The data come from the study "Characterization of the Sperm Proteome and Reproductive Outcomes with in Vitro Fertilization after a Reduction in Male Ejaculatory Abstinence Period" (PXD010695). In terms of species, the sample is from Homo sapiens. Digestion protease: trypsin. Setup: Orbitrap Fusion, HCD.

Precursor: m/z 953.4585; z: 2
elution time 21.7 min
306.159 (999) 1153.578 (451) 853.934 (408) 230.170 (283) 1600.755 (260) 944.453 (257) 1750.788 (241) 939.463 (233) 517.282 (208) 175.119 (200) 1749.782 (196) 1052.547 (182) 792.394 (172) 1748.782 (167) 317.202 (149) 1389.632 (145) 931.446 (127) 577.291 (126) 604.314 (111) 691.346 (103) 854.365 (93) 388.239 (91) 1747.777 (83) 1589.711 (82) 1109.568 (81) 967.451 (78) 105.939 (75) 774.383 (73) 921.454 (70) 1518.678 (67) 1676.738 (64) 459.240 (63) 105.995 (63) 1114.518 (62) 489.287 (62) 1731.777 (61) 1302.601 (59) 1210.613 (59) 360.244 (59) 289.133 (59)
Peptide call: [TMT6plex]-SAESSTFLGTTSSDMR (prob. 99%)
Modifications: a TMT 6/10/11-plex tag on the N-terminus
Formula: C75[13C]4H129N20[15N]O31S
Error: +1.9 ppm
Matched intensity: 67%
Bonds covered: 12 of 15
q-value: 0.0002
Observed mass: 1904.902 Da
Order not fixed by the main ion series: T11-D14
Peaks accounted for: 306.159 y2 | 230.170 tag ion | 1600.755 b14 | 944.453 precursor-H2O^2+ | 939.463 b7 | 517.282 b3 | 175.119 y1 | 1052.547 b8 | 792.394 b6 | 317.202 b1 | 1389.632 y13 | 604.314 b4 | 691.346 b5 | 854.365 y8 | 388.239 b2 | 1589.711 y15 | 1109.568 b9 | 967.451 y9 | 774.383 b6-H2O | 921.454 b7-H2O | 1518.678 y14 | 1114.518 y10 | 489.287 a3 | 1302.601 y12 | 1210.613 b10 | 360.244 a2 | 289.133 y2-NH3